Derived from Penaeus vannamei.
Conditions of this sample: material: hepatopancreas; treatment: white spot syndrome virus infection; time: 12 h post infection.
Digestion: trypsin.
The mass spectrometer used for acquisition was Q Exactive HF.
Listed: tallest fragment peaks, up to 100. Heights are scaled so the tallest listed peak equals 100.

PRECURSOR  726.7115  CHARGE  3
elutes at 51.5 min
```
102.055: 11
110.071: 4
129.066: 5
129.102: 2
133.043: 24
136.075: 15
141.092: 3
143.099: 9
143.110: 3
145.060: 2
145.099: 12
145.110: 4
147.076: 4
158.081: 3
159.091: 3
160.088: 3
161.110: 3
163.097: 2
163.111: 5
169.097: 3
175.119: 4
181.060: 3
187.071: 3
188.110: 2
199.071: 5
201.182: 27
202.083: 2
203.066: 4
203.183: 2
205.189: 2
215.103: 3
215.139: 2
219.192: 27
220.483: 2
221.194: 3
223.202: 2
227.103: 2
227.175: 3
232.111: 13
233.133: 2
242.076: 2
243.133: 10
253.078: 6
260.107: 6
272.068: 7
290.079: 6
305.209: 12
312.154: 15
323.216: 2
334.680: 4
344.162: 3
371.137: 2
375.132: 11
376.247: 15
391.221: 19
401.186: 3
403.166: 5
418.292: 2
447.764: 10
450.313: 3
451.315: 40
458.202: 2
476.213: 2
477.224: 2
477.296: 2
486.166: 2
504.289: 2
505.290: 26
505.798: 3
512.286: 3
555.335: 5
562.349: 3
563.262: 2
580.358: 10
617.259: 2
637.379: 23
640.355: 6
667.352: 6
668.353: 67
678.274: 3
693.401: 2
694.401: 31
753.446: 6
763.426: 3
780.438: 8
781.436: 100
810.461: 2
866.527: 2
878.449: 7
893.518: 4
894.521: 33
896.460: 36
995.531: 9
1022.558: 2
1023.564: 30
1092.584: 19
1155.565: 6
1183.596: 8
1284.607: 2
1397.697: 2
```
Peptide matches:
1. [+304.2054]-AEYILEC[+57.0215]VDSGGEK[+304.2054], confident
Modified residues: an iTRAQ 8-plex tag on the N-terminus, carbamidomethylation on C7 and an iTRAQ 8-plex tag on K14 | Mass error: -0.4 ppm | Cleavages seen: 13 of 13 | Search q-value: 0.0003 | Protein: Dystroglycan 1 (C7M84_010936, A0A3R7M210)
Assigned peaks: 781.436: b4 | 668.353: b3 | 451.315: y1 | 896.460: y6 | 894.521: b5 | 694.401: y4 | 1023.564: b6 | 505.290: b2 | 133.043: Imm-C(cam) | 637.379: y3 | 391.221: y5++ | 136.075: Imm-Y | 376.247: b1 | 232.111: internal-C[+57.0215]V-CO | 305.209: cleaved tag | 375.132: internal-C[+57.0215]VD | 102.055: Imm-E | 243.133: internal-LE | 580.358: y2 | 995.531: y7 | 1183.596: b7 | 878.449: y6-H2O | 272.068: internal-EC[+57.0215]-H2O | 640.355: a3 | 260.107: internal-C[+57.0215]V | 290.079: internal-EC[+57.0215] | 1155.565: y8 | 753.446: a4 | 403.166: internal-LEC[+57.0215] | 203.066: internal-DS | 763.426: b4-H2O | 187.071: internal-GE | 227.175: internal-IL | 562.349: y2-H2O | 215.103: internal-VD | 477.296: a2 | 145.060: internal-SG | 1284.607: y9 | 215.139: internal-LE-CO | 202.083: internal-SGG | 1397.697: b9 | 866.527: a5